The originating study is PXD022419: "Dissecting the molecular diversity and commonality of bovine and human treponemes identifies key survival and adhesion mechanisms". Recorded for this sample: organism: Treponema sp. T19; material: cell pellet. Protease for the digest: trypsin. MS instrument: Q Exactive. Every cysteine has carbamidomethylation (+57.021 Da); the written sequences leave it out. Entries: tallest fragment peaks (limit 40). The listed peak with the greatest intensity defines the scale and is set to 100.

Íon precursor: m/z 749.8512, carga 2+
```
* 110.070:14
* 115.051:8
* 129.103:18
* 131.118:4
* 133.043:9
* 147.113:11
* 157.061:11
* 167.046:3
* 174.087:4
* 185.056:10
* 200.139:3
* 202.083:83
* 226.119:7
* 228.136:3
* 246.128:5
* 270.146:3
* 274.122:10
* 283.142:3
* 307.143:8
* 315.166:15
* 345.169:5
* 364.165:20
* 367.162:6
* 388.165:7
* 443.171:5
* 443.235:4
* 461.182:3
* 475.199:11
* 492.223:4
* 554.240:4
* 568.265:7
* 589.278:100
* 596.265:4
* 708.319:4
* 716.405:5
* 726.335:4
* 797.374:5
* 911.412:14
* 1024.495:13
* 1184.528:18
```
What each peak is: y1 +K 147.113; y2 +C 307.143; y3 +G 364.165; y4 +Q 492.223; y5 +P 589.278; y6 +H 726.335; y7 +A 797.374; y8 +N 911.412; y9 +L 1024.495; y10 +C 1184.528; b2 +SN 202.083; b3 +I 315.166; b4 +C 475.199; b10(2+) 568.265; y1-H2O 129.103; b2-NH3 185.056; a2 174.087; internal-NI-CO 200.139; internal-PQ 226.119; internal-NI 228.136; internal-IC-CO 246.128; internal-IC 274.122; internal-PQG 283.142; internal-NIC 388.165; internal-PQGC 443.171; imm. H 110.070; imm. C(cam) 133.043
Hits:
1. SNICLNAHPQGCK (99%)
Calculated monoisotopic mass: 1497.6817 Da; Mass error: +4.1 ppm; Share of listed intensity explained: 87%; Backbone bonds with an ion: 11 of 12; Source protein: Trans-2-enoyl-CoA reductase [NADH] (fabV, A0AA87NUI4); Position in protein: 9-21; Precursor neutral mass: 1497.688 Da; Order taken from the database: S1-N2